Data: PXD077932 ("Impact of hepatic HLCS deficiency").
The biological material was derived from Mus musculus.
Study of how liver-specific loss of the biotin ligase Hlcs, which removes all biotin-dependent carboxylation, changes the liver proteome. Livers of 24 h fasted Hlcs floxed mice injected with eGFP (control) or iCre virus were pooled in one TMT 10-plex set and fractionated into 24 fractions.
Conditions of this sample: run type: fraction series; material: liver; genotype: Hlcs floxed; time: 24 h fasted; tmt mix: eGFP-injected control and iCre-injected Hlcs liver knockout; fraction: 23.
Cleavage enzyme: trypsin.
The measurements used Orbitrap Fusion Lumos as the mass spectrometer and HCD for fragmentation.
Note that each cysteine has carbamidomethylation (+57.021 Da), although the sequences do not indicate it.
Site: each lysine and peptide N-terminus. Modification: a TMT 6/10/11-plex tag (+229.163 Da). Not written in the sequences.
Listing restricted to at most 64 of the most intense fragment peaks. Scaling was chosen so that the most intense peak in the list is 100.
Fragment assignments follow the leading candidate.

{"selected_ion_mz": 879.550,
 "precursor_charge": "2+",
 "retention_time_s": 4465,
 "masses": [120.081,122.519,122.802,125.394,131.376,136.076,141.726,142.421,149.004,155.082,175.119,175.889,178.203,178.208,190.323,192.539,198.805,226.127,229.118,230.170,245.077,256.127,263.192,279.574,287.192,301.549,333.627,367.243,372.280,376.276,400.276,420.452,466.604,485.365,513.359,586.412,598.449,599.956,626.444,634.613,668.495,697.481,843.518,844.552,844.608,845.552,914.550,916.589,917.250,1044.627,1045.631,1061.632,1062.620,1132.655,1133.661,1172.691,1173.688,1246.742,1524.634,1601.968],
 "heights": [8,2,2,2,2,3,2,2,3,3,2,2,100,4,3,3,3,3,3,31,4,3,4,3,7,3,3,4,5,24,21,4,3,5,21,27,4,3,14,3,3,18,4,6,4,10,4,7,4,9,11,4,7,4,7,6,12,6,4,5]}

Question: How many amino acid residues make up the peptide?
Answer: It has 12 residues.

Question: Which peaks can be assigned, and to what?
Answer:
376.276	y1 +K
586.412	y3 +PI
843.518	y5 +EQ
914.550	y6 +A
1132.655	y8 +AF
287.192	b1 +G
400.276	b2 +L
513.359	b3 +L
626.444	b4 +L
697.481	b5 +A
844.552	b6 +F
1044.627	b8 +AE
1172.691	b9 +Q
372.280	a2
485.365	a3
598.449	a4
120.081	immonium F
230.170	tag ion
1045.631	b8 isotope

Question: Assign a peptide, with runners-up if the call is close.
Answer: GLLLAFAEQPIK
How sure: 99%

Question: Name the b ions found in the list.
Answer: b1, b2, b3, b4, b5, b6, b8 and b9.